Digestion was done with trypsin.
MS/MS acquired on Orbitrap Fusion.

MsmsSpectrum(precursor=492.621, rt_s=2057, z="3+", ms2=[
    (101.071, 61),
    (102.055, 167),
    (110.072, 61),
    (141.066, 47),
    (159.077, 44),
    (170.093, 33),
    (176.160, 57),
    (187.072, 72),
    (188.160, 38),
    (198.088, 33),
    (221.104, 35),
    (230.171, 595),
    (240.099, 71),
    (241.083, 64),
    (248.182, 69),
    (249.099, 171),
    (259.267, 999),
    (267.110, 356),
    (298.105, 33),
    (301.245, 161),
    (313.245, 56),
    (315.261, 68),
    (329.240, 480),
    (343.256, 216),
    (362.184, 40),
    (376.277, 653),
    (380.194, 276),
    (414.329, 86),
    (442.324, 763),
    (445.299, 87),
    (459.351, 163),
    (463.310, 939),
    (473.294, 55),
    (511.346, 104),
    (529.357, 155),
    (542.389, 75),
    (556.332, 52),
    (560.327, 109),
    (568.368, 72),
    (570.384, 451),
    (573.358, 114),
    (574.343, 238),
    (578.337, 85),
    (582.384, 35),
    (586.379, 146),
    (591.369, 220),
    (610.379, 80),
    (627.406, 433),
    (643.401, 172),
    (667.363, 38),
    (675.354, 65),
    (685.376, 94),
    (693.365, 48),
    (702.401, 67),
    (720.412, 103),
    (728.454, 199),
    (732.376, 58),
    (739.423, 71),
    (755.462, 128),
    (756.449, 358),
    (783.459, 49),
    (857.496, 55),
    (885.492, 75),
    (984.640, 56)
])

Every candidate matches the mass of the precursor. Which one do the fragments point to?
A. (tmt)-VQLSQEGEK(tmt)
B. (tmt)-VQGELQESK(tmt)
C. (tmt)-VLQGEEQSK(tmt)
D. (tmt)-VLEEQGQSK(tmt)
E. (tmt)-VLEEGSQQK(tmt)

C, namely (tmt)-VLQGEEQSK(tmt). The matched b and y ions number 3 for A, 5 for B, 10 for C, 6 for D and 3 for E.

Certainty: very high, 99%
Peaks accounted for:
* 101.071 = immonium Q
* 102.055 = immonium E
* 159.077 = GE-CO internal
* 187.072 = GE internal
* 230.171 = cleaved tag
* 301.245 = a1
* 329.240 = b1
* 376.277 = y1
* 414.329 = a2
* 442.324 = b2
* 445.299 = y2-H2O
* 463.310 = y2
* 542.389 = a3
* 570.384 = b3
* 573.358 = y3-H2O
* 574.343 = y3-NH3
* 591.369 = y3
* 610.379 = b4-NH3
* 627.406 = b4
* 702.401 = y4-H2O
* 720.412 = y4
* 728.454 = a5
* 739.423 = b5-NH3
* 756.449 = b5
* 857.496 = a6
* 885.492 = b6